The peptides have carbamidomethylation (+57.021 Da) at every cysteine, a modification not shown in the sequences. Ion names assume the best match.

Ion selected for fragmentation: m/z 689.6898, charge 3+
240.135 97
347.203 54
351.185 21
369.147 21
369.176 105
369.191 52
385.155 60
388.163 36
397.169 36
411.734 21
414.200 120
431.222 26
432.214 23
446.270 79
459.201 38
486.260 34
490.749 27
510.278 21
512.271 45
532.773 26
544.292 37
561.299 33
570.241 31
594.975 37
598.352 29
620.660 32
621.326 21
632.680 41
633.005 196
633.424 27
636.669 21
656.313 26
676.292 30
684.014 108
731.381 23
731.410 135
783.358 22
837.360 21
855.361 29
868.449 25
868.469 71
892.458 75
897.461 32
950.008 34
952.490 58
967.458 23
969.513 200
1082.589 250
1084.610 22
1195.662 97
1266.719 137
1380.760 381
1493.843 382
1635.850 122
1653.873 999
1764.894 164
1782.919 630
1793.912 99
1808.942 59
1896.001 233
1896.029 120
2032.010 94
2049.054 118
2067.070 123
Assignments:
* 347.20 = y3
* 446.27 = y4
* 561.30 = y5
* 731.41 = y7
* 868.47 = y8
* 969.51 = y9
* 1082.59 = y10
* 1195.66 = y11
* 598.35 = y11^2
* 1266.72 = y12
* 1380.76 = y13
* 1493.84 = y14
* 1653.87 = y15
* 1782.92 = y16
* 594.98 = y16^3
* 1896.00 = y17
* 414.20 = b4
* 952.49 = y9-NH3
* 1635.85 = y15-H2O
* 1764.89 = y16-H2O
* 397.17 = b4-NH3
* 783.36 = b7-H2O
* 855.36 = b8-NH3
* 967.46 = b9-H2O
* 684.01 = p-NH3^3
* 2067.07 = p
* 388.16 = int(CLN)
* 459.20 = int(CLNA)
Peptide: GNLECLNAILTHGIDVATR
How sure: 99%
Chemical formula: C87H147N27O29S | Mass error: -5.0 ppm | Bond coverage: 14 of 18 | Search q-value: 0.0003 | Species: Mus musculus | Measured neutral mass: 2066.048 Da

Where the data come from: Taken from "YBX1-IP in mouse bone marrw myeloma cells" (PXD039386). The sample material stems from Mus musculus. Proteins interacting with YBX1 were immunoprecipitated from total lysate of mouse bone marrow myeloma cells using a YBX1 antibody and identified by mass spectrometry. Conditions of this sample: material: bone marrow myeloma cells; treatment: immunoprecipitation with anti-YBX1 antibody; extract: YBX1 immunoprecipitate, in-gel trypsin digest. The sample was digested using trypsin. Tandem mass spectra were obtained on Q Exactive HF by means of CID fragmentation.